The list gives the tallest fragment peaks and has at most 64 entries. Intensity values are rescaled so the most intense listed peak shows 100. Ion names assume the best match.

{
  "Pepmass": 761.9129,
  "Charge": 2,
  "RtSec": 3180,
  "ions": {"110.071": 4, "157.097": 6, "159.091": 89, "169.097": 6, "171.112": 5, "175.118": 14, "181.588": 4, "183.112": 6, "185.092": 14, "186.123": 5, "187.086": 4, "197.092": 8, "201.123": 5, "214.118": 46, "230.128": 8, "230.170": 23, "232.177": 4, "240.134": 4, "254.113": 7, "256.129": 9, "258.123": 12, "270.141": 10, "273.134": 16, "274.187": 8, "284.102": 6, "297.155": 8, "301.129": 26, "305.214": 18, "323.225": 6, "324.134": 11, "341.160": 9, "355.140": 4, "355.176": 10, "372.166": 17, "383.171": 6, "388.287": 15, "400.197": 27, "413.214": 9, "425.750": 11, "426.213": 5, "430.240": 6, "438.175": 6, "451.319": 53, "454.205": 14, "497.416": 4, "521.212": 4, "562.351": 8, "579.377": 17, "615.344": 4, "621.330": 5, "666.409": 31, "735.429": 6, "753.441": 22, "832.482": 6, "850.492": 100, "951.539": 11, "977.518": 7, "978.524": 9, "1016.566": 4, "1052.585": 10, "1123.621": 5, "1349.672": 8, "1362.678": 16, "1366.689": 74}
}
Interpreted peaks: 451.319 (y1 +K(tmtpro)), 579.377 (y2 +Q), 666.409 (y3 +S), 753.441 (y4 +S), 850.492 (y5 +P), 425.750 (y5 2+), 951.539 (y6 +T), 1052.585 (y7 +T), 1123.621 (y8 +A), 214.118 (b2 +VN), 400.197 (b3 +W), 562.351 (y2-NH3), 735.429 (y4-H2O), 832.482 (y5-H2O), 197.092 (b2-NH3), 383.171 (b3-NH3), 454.205 (b4-NH3), 186.123 (a2), 157.097 (internal PS-CO), 185.092 (internal PS), 230.128 (internal WA-CO), 258.123 (internal WA), 273.134 (internal NW-CO), 301.129 (internal NW), 372.166 (internal NWA), 159.091 (immonium W), 305.214 (whole tag)
Rank 1: VNWATTPSSQK(tmtpro)
How sure: confident
Also possible: n/a
Mods: a TMTpro tag on K11 | Matched intensity: 63% | Cleavages seen: 9 of 10

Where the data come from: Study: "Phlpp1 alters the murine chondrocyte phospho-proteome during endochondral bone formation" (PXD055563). Sample organism: Mus musculus. Conditions of this sample: material: chondrocytes; extract: total protein (unenriched); fraction: 02. The protease here was trypsin. The mass spectrometer used for acquisition was Orbitrap Fusion Lumos.